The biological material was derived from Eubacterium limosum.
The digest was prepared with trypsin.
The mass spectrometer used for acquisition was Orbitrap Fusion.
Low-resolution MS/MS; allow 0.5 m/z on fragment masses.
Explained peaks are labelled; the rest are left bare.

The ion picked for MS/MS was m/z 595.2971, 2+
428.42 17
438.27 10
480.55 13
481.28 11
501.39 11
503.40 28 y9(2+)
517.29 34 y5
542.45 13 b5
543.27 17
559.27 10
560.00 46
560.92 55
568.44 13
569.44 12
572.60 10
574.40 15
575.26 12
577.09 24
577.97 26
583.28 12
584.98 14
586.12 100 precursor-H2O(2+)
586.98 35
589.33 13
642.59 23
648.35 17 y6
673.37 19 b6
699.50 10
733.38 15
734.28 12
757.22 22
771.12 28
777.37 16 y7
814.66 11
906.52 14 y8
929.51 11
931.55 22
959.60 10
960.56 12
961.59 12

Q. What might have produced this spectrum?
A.
* LAVEEMPASSR - very high

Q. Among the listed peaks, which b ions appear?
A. b5 and b6.

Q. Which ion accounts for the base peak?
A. The peak at m/z 586.12 is assigned to precursor-H2O(2+), which represents the whole peptide after loss of water.